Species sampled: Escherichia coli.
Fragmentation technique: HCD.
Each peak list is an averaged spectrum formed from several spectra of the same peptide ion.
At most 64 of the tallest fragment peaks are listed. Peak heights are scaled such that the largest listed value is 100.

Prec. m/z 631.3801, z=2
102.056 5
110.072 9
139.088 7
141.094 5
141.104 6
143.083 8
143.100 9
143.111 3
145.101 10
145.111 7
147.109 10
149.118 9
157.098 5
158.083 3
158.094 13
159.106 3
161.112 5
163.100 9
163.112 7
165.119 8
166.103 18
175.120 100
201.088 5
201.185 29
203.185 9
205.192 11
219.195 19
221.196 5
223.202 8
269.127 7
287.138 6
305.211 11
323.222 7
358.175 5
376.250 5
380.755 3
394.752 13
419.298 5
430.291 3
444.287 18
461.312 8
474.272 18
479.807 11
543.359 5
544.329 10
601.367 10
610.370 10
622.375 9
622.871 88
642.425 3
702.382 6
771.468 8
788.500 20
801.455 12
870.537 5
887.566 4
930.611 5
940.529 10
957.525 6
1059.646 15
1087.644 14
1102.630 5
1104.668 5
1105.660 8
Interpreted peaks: 175.120 (y1), 622.871 (p-17^2), 788.500 (b4), 444.287 (b5^2), 474.272 (y4), 1059.646 (a7), 1087.644 (b7), 158.094 (y1-17), 394.752 (b4^2), 801.455 (y7), 305.211 (intact tag), 479.807 (b6^2), 544.329 (b7^2), 622.375 (p-18^2), 771.468 (b4-17), 461.312 (b1), 702.382 (y6), 287.138 (y2-17), 102.056 (immonium E), 358.175 (y3-17), 543.359 (b2-17), 201.088 (int(AE)), 870.537 (b5-17), 887.566 (b5), 642.425 (b3-17)
Proposed peptide: (itraq8)-RVVEVAER (99%)
Chemical formula: C47[13C]7H96N17[15N]O16
Theoretical neutral mass: 1260.7457 Da
Protein: Glyoxylate/hydroxypyruvate reductase B (ghrB, P37666)
Order not fixed by the main ion series: V3-E4